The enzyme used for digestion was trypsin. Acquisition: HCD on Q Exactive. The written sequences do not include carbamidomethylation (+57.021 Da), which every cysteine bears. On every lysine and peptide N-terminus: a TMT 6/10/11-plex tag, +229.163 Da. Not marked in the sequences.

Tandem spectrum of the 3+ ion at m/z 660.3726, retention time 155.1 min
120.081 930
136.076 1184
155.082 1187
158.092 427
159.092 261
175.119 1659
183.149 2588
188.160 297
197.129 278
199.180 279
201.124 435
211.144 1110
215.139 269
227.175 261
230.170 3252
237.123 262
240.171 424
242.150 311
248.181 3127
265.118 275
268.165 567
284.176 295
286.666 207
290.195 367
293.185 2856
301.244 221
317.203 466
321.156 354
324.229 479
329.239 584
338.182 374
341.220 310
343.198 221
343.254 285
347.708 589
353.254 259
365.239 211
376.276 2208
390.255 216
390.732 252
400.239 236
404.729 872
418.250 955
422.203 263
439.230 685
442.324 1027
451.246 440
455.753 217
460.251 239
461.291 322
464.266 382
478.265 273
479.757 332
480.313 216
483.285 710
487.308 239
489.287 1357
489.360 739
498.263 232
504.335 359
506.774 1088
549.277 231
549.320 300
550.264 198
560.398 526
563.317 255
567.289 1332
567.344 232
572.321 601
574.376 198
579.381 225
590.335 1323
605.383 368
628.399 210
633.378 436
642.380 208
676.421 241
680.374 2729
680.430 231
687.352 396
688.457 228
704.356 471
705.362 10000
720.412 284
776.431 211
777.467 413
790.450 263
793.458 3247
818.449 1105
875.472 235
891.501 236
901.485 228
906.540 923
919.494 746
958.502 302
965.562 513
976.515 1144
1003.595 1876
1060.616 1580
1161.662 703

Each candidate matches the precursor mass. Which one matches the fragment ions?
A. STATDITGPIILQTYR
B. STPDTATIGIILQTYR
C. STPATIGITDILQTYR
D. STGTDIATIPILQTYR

Candidate A, STATDITGPIILQTYR. How many b and y ions does each candidate match? 18 for A, 9 for B, 8 for C and 11 for D.

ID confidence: 0.99
Peak labels:
175.119 → y1
338.182 → y2
439.230 → y3
567.289 → y4
680.374 → y5
793.458 → y6
906.540 → y7
1003.595 → y8
1060.616 → y9
1161.662 → y10
317.203 → b1
418.250 → b2
489.287 → b3
590.335 → b4
705.362 → b5
818.449 → b6
919.494 → b7
976.515 → b8
158.092 → y1-17
321.156 → y2-17
422.203 → y3-17
549.277 → y4-18
550.264 → y4-17
776.431 → y6-17
400.239 → b2-18
572.321 → b4-18
687.352 → b5-18
901.485 → b7-18
958.502 → b8-18
390.255 → a2
461.291 → a3
790.450 → a6
891.501 → a7
155.082 → int(GP)
183.149 → int(PI-28)
197.129 → int(IT-18)
199.180 → int(II-28)
211.144 → int(PI)
215.139 → int(IT)
227.175 → int(II)
237.123 → int(TY-28)
242.150 → int(LQ)
265.118 → int(TY)
268.165 → int(GPI)
324.229 → int(PII)
343.198 → int(LQT)
136.076 → immonium Y
230.170 → cleaved tag